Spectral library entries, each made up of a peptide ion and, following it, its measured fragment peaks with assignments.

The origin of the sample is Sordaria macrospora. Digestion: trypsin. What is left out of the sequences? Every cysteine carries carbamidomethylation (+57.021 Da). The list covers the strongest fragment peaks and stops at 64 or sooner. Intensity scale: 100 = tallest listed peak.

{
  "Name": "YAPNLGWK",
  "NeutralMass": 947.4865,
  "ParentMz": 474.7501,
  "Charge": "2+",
  "mass": [74.061,84.045,84.081,86.097,87.056,91.055,101.071,102.055,104.053,110.072,115.087,119.049,120.081,129.102,130.086,136.076,143.155,147.044,147.113,159.092,162.091,164.071,165.055,167.082,173.128,175.119,182.081,185.165,196.473,201.124,207.112,212.103,217.136,225.099,235.108,244.107,259.122,285.156,325.187,333.192,349.188,357.700,365.183,367.208,382.209,390.214,393.219,432.245,466.251,503.298,523.269,524.298,537.292,540.293,551.261,568.289,586.298,600.315,617.341,628.306,696.381,697.365,714.394,785.431],
  "height": [2.1,2.1,10.7,15.2,1.2,1.2,1.1,1.8,1.2,5.0,1.5,1.9,6.0,15.0,4.3,100.0,8.9,1.3,9.3,4.3,2.6,1.1,3.7,1.7,4.2,2.8,5.3,1.8,1.7,2.3,82.1,15.3,1.1,1.4,19.0,1.1,2.2,1.9,6.3,5.4,8.8,47.7,2.7,2.4,5.9,13.2,1.7,2.2,2.0,16.3,1.4,1.4,1.2,9.7,1.6,7.1,2.3,4.2,18.2,1.7,1.6,1.8,54.8,5.1],
  "ann": ["","","K-NH3 immonium","L/I immonium","N immonium","","","","","","","","","y1-H2O","y1-NH3","Y immonium","","","y1","W immonium","","","","","","","","","","","a2","internal-PN","","","b2","internal-GW","","internal-NLG","internal-PNL","y2","y6-NH3++","y6++","","","internal-PNLG","y3","y7++","","","y4","","","","","","internal-PNLGW","","y5-NH3","y5","","","y6-NH3","y6","y7"]
}
Match probability: 99%

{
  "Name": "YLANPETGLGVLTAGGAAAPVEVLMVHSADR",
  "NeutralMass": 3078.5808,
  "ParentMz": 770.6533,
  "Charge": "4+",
  "mass": [212.098,215.138,249.159,257.124,277.154,283.139,300.165,326.171,328.160,348.190,354.178,390.211,399.197,411.196,417.212,425.239,448.213,457.253,462.233,482.233,498.254,538.324,555.276,558.288,585.273,654.341,669.354,684.340,688.326,747.891,748.382,767.421,768.408,815.380,846.396,850.466,876.436,921.495,928.461,942.449,959.481,982.473,998.484,1000.475,1016.504,1022.471,1027.532,1097.553,1098.542,1115.571,1156.577,1178.581,1228.645,1255.642,1256.625,1335.649,1352.697,1354.685,1423.745,1494.771,1565.801,1622.837,1679.853,1851.920],
  "height": [2.9,1.4,10.5,5.4,8.6,5.6,4.7,5.2,7.2,3.1,1.7,1.7,2.6,2.1,1.5,4.4,5.5,2.7,5.0,2.1,1.7,1.3,1.8,1.3,13.2,3.6,3.0,8.7,1.5,3.1,1.8,1.7,3.0,16.6,2.3,3.7,2.5,2.0,17.6,1.7,3.1,1.5,3.6,1.4,21.4,1.6,12.4,2.1,5.0,15.6,9.7,3.5,1.9,3.8,2.1,1.9,100.0,3.5,15.6,1.4,1.8,4.3,13.7,2.2],
  "ann": ["","internal-LT","a2","internal-AGGA","b2","internal-ANP","","internal-PVE","","b3","","","","","","internal-PVEV","y4","","b4","","internal-PETGL","internal-PVEVL","internal-PETGLG","","y5","","","y6","b6","y14++","","","","y7","b8","","","","y8","b9-NH3","b9","","b10-H2O","","b10","","y9","b11-H2O","b11-NH3","b11","y10","","b12","y11","","","y12","","y13","y14","y15","y16","y17","y19"]
}
Match probability: 99%

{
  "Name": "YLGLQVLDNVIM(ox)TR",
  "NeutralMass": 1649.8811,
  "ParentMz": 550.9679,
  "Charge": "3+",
  "mass": [136.076,143.118,171.113,175.119,185.164,186.123,200.138,228.133,229.118,230.078,242.150,249.160,259.141,268.647,276.166,277.154,284.125,299.171,328.187,334.176,342.178,343.161,359.202,397.207,398.241,412.255,419.264,423.202,442.228,447.260,462.235,464.286,466.304,472.287,511.323,530.293,536.286,544.278,558.287,561.305,571.358,575.317,629.362,635.354,645.336,646.388,657.363,668.369,674.387,685.401,749.393,783.399,800.424,847.399,864.420,896.479,902.489,913.508,960.474,977.501,1012.569,1016.537,1059.542,1076.560],
  "height": [39.9,7.7,7.5,7.3,3.4,5.6,2.4,3.4,7.3,7.3,4.9,37.7,3.0,3.4,9.8,13.7,3.4,18.5,2.1,15.3,2.3,3.8,14.5,4.5,7.0,4.5,9.1,36.2,2.2,6.8,2.3,5.1,2.2,65.9,5.7,3.6,100.0,7.2,3.0,2.4,9.4,19.3,5.5,11.5,6.1,6.2,2.4,2.0,20.6,16.8,18.0,8.0,31.1,8.7,31.5,2.9,4.3,8.3,3.3,9.5,2.6,6.5,2.0,2.7],
  "ann": ["Y immonium","internal-LG-CO","internal-LG","y1","","","internal-QV-CO","internal-QV","internal-LD","internal-DN","internal-LQ","a2","b2-H2O","y4++","y2","b2","","internal-GLQ","internal-VLD","b3","","internal-LDN","y3-CH4SO","","internal-GLQV","internal-LGLQ","a4","y3","internal-VLDN","b4","","","","y4-CH4SO","","","y4","","b5-NH3","","y5-CH4SO","b5","","y5","","a6","b6-NH3","","b6","y6-CH4SO","y6","","y7-CH4SO","y7-NH3","y7","","b8","y8-CH4SO","y8-NH3","y8","","b9","y9-NH3",""]
}
Match probability: 99%

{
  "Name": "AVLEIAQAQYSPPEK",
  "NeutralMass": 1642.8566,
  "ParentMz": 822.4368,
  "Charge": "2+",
  "mass": [120.079,129.102,143.118,147.113,171.112,185.128,200.103,213.159,215.139,239.175,243.133,244.165,258.143,271.139,276.154,284.197,296.160,300.155,301.790,311.136,313.187,314.171,324.155,342.165,356.218,370.198,373.208,385.247,395.229,413.238,427.254,452.251,466.265,470.260,481.303,484.273,498.292,526.323,557.292,597.357,683.365,720.355,725.412,757.362,758.369,796.447,804.393,830.404,831.388,842.444,848.414,919.452,924.503,1029.499,1030.479,1047.508,1083.498,1101.514,1118.545,1199.578,1214.585,1231.630,1360.679,1473.745],
  "height": [1.9,3.7,9.9,3.4,22.3,1.4,3.7,2.0,7.2,4.5,25.1,1.4,1.6,2.4,1.3,18.5,1.5,2.6,2.0,1.3,2.3,5.3,3.1,11.1,8.0,2.3,12.5,6.3,1.6,31.2,4.4,7.7,1.4,100.0,2.6,6.0,2.6,7.7,20.5,3.8,2.0,11.3,1.7,1.5,18.2,5.1,1.7,1.5,5.9,2.0,12.4,26.7,1.5,3.1,7.7,22.0,1.9,1.5,53.4,2.3,1.5,21.5,11.4,4.1],
  "ann": ["","y1-H2O","a2","y1","b2","internal-IA","internal-AQ","internal-VL","internal-LE-CO","","internal-LE","","y2-H2O","internal-AQA","y2","b3","internal-EIA-H2O","","","","internal-IAQ","internal-EIA","internal-PPE","","internal-LEI","","y3","a4","b4-H2O","b4","internal-LEIA","y4-H2O","","y4","","","","b5","y5","b6","","y6","b7","","","b8","","y7-H2O","y7-NH3","","y7","y8","b9","y9-H2O","y9-NH3","y9","","y10-NH3","y10","","","y11","y12","y13"]
}
Match probability: 99%

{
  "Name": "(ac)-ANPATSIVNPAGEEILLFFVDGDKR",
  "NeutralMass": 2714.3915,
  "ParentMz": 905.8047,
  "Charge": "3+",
  "mass": [201.124,212.102,214.119,226.118,228.097,252.133,270.144,283.139,297.155,303.214,321.155,325.150,339.165,355.157,357.177,379.160,396.187,452.250,475.262,479.224,484.205,497.234,548.247,549.240,566.255,569.307,590.290,597.289,598.246,679.344,689.355,710.367,775.385,810.394,823.449,824.423,836.425,903.976,960.486,960.996,965.477,983.490,1058.519,1067.066,1096.577,1110.600,1161.111,1166.574,1196.652,1197.624,1209.663,1322.744,1323.735,1451.780,1452.805,1580.818,1637.856,1708.859,1709.845,1787.888,1805.941,1805.980,1919.960,2019.051],
  "height": [7.1,9.7,6.9,7.2,25.1,11.9,23.0,6.6,11.8,56.3,13.7,52.0,12.8,11.7,4.8,6.2,34.9,5.2,33.3,10.4,18.4,16.3,39.1,11.9,16.1,9.9,16.3,10.2,7.0,12.4,22.5,9.9,15.2,5.2,8.4,9.4,66.5,33.2,13.6,26.5,4.8,100.0,25.9,10.1,82.3,14.0,13.6,6.6,28.8,6.5,74.2,14.1,16.7,15.5,15.6,8.6,48.6,5.2,8.1,8.3,81.7,20.0,8.7,62.1],
  "ann": ["internal-SI","internal-NP","internal-VN","internal-PAG","b2","internal-PAT-H2O","internal-PAT","internal-NPA","a3","y2","","b3","","","internal-PATS","b4-NH3","b4","","y4","b5-H2O","internal-PAGEE","b5","","","b6-H2O","","y5","internal-PAGEEI","","b7-H2O","y6","","","","","","y7","","y17++","y17++ M+1","y8-H2O","y8","","","y9","","","","","","y10","y11","","y12","","y13","y14","","","","y16","","","y18"]
}
Match probability: 99%